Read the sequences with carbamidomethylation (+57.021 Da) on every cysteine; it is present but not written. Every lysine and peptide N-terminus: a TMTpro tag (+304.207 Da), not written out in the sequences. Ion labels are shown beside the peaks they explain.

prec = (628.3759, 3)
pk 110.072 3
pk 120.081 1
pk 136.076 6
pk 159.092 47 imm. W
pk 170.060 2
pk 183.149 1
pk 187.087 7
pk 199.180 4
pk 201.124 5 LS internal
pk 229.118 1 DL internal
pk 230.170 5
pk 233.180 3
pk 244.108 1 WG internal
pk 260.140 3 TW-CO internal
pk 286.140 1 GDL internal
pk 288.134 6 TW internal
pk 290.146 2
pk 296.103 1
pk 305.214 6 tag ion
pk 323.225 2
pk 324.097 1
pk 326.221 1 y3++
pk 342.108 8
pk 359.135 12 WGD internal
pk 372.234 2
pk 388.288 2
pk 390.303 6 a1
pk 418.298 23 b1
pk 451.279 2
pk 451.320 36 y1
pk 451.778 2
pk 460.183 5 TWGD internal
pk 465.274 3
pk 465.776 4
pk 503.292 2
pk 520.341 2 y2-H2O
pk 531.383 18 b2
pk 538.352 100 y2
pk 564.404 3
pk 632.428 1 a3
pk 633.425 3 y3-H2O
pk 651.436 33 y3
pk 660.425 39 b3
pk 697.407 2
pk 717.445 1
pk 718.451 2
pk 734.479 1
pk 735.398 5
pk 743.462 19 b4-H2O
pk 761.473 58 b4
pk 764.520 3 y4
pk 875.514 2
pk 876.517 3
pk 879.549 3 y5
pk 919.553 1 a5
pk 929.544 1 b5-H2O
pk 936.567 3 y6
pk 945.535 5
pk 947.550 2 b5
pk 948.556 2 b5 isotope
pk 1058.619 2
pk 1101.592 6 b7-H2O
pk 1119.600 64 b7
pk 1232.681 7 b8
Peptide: ILETWGDLLSK
Conf.: 99%
Calculated mass: 1882.1061 Da
Precursor error: -0.1 ppm
Bond coverage: 10 of 10
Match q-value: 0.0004
Neutral mass: 1882.106 Da
Residues the ladder does not order: none

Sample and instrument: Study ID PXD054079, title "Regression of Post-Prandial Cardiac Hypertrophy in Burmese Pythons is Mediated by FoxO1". Sample organism: Python bivittatus. Recorded for this sample: material: heart ventricle tissue; mixed: pooled feeding timepoints (TMT multiplex). Proteins were proteolysed with trypsin. The mass spectrometer was Q Exactive HF-X. Charge deconvolution was applied to those fragments whose charge was readable.